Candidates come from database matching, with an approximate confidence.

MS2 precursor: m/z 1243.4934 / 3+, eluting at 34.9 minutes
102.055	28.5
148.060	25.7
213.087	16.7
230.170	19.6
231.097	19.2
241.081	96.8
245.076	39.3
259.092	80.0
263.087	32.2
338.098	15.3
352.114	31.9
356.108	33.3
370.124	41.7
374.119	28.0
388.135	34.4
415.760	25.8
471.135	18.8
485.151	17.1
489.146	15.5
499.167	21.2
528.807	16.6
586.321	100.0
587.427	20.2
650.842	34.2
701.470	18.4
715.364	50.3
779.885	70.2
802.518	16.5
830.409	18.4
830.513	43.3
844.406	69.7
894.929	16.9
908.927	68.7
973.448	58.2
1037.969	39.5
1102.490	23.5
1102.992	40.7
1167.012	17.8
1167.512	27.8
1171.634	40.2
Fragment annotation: 148.060 is y1 +E | 263.087 is y2 +D | 587.427 is b1 +(tmt)-K(tmt) | 701.470 is b2 +N | 830.513 is b3 +E | 415.760 is b3²⁺ | 528.807 is b5²⁺ +PE | 1171.634 is b6 +D | 586.321 is b6²⁺ | 650.842 is b7²⁺ +E | 715.364 is b8²⁺ +E | 779.885 is b9²⁺ +E | 844.406 is b10²⁺ +E | 908.927 is b11²⁺ +E | 973.448 is b12²⁺ +E | 1037.969 is b13²⁺ +E | 1102.490 is b14²⁺ +E | 1167.012 is b15²⁺ +E | 245.076 is y2-H2O | 374.119 is y3-H2O | 802.518 is a3 | 231.097 is internal EE-CO | 241.081 is internal EE-H2O | 259.092 is internal EE | 370.124 is internal EEE-H2O | 388.135 is internal EEE | 489.146 is internal EEDD | 102.055 is immonium E | 230.170 is cleaved tag | 1102.992 is b14²⁺ 13C | 1167.512 is b15²⁺ 13C
Best match: (tmt)-K(tmt)NEPEDEEEEEEEEEEEDDEEEEEDE (confidence 0.99)
Molecular formula: C142[13C]8H220N30[15N]2O78; Monoisotopic mass: 3727.4441 Da; Share of listed intensity explained: 87%; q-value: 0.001; Cleavage: one end was not made by the enzyme; Stretches of unproven order: P4-E5, E16-E24

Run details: The sample under study is from Mus musculus. Sample conditions: strain: C57BL/6J; material: quadriceps muscle; extract: TiO2 phosphopeptide enrichment (acetyl-lysine flow-through); sex: female; mixed groups: young, aged, aged + Corylin, pooled reference. Protease: trypsin. Acquisition was done on Orbitrap Fusion Lumos.